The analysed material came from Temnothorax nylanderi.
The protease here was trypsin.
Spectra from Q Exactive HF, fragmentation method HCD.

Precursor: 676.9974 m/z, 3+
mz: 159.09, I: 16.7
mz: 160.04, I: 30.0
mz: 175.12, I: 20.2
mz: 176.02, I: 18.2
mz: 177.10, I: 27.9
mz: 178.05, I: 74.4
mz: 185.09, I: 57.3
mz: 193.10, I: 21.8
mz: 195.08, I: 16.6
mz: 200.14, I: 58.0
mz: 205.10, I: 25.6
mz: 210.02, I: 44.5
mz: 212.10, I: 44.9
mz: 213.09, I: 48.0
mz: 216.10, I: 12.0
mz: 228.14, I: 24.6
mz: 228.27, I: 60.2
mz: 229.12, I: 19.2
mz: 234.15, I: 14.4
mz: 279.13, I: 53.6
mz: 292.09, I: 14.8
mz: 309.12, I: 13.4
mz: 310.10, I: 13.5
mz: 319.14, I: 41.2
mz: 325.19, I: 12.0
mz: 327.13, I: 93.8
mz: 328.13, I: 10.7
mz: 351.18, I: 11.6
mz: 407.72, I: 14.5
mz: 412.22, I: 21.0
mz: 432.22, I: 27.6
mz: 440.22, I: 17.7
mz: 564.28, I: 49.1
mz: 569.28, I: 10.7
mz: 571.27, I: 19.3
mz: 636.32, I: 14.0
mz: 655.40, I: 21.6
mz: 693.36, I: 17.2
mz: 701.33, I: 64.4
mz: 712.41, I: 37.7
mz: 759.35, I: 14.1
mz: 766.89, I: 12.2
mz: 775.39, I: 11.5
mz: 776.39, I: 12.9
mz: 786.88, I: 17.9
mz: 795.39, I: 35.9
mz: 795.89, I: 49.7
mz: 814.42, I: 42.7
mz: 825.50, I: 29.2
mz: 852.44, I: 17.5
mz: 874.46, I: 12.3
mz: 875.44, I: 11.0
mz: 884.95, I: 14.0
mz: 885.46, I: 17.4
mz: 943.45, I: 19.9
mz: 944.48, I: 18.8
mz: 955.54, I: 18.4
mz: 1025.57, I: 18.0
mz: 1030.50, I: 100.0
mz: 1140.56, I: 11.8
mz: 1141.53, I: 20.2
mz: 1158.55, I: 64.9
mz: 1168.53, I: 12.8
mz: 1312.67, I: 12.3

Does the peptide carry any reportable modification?
Negative.

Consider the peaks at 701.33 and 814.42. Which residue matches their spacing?
Gap 113.09: leucine or isoleucine (L/I), residue mass 113.08.

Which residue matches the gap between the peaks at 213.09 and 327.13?
A difference of 114.04 is observed; it matches asparagine (N), residue mass 114.04.

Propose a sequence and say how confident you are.
DPNIGFNIQSEIHREPY
Match confidence: very high

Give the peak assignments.
int(GF-CO)	177.10
a2	185.09
b2-H2O	195.08
int(NI-CO)	200.14
int(GF)	205.10
int(PN)	212.10
b2	213.09
int(QS)	216.10
int(NI)	228.14
y2	279.13
b3-H2O	309.12
b3-NH3	310.10
int(GFN)	319.14
int(PNI)	325.19
b3	327.13
y5++	351.18
y6++	407.72
a4	412.22
int(NIGF)	432.22
b4	440.22
y4	564.28
y9-NH3++	571.27
y10++	636.32
y5	701.33
y12++	766.89
y13-NH3++	786.88
y13++	795.39
y13++ iso1	795.89
y6	814.42
y7	943.45
y8	1030.50
y9-H2O	1140.56
y9-NH3	1141.53
y9	1158.55